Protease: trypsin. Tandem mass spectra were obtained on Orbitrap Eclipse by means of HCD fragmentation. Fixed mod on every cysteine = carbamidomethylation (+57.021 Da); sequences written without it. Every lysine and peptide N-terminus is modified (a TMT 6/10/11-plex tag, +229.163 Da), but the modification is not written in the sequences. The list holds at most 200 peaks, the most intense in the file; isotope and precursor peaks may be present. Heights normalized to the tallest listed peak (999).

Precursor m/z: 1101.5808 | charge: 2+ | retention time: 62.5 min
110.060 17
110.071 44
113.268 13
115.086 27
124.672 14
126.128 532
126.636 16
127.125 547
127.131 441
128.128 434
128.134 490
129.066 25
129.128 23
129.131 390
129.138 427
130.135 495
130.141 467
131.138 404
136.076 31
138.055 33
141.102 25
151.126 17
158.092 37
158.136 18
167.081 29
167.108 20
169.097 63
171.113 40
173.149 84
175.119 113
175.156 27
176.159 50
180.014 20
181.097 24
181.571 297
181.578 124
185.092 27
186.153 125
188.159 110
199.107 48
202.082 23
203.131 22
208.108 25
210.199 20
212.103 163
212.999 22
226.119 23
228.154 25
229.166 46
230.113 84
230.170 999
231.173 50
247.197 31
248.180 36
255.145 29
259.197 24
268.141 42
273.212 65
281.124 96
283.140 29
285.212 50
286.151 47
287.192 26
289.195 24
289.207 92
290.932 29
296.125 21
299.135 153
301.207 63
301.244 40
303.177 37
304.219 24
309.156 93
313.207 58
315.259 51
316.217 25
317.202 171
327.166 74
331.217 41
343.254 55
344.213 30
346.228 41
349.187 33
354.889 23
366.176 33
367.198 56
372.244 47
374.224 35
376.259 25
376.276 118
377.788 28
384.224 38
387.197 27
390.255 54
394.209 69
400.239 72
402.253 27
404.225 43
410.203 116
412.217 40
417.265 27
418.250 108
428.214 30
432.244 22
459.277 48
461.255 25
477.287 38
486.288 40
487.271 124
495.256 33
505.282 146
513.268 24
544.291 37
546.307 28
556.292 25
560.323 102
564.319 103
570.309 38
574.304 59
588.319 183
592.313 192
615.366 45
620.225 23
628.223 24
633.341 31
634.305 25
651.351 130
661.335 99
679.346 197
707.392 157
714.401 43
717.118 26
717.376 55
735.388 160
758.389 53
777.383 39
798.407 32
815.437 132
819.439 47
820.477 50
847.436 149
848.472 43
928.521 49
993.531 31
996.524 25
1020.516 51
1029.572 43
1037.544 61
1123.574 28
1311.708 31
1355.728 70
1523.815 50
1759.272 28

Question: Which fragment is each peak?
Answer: y1 at 175.12, y2 at 303.18, y3 at 404.23, y7 at 815.44, y8 at 928.52, y9 at 1029.57, y12 at 1355.73, y14 at 1523.82, b1 at 317.20, b2 at 418.25, b3 at 505.28, b4 at 592.31, b5 at 679.35, b7 at 847.44, y1-NH3 at 158.09, y2-NH3 at 286.15, y3-NH3 at 387.20, y7-NH3 at 798.41, y10-H2O++ at 570.31, b2-H2O at 400.24, b3-H2O at 487.27, b4-H2O at 574.30, b5-H2O at 661.34, b6-H2O at 758.39, a1 at 289.21, a2 at 390.26, a3 at 477.29, a4 at 564.32, a5 at 651.35, a7 at 819.44, internal PNS-H2O at 281.12, internal PNS at 299.14, internal PTQ-H2O at 309.16, internal PTQ at 327.17, internal PAPT at 367.20, internal LPNS at 412.22, internal PTQT at 428.21, internal PAPTQ at 495.26, internal PNSIT at 513.27, intact tag at 230.17, reporter at 126.13, reporter at 127.13, reporter at 127.13, reporter at 128.13, reporter at 128.13, reporter at 129.13, reporter at 129.13, reporter at 129.14, reporter at 130.14, reporter at 130.14, reporter at 131.14, intact tag 13C at 231.17

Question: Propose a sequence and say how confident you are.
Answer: STSSSPAPTQTLPNSITQR
Confidence: very strong, 99%
Other possibilities: n/a

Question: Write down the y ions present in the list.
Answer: y1, y2, y3, y7, y8, y9, y12 and y14.

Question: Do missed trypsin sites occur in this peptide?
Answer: Missed cleavages: none.

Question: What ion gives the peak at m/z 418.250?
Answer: m/z 418.250 = b2; the first 2 residues (ST), charge 1+.